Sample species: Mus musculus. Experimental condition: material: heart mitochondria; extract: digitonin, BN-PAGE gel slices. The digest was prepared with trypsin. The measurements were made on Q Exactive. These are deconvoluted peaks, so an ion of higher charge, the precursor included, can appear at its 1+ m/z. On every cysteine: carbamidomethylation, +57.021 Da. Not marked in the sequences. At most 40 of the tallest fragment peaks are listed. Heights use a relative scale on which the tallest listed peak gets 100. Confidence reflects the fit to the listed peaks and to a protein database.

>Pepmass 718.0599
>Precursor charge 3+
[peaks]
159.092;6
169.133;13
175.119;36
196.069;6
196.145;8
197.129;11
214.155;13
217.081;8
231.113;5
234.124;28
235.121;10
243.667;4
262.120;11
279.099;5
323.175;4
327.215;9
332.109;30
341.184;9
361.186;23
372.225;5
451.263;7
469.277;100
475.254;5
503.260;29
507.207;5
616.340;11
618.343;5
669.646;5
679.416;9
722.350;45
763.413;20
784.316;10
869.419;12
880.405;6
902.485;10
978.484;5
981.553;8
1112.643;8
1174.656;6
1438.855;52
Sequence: NFVAPHLAQPVGNQPLPPGAK
P(correct): 90%
Modified residues: none; Theoretical neutral mass: 2151.1589 Da; Backbone bonds with an ion: 7 of 20; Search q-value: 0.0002; Protein: FAST kinase domain-containing protein 4 (Tbrg4, Q91YM4); Protein's organism: Mus musculus; Measured neutral mass: 2151.158 Da; Order not fixed by the main ion series: N1-F2, A4-V11, N13-Q14, P15-L16, P18-K21
Fragment annotation: a2 at 234.124 | b2 at 262.120 | internal PPGA at 323.175 | b3 at 361.186 | y4 at 372.225 | y5 at 469.277 | b12²⁺ at 616.340 | y7 at 679.416 | b11 at 1174.656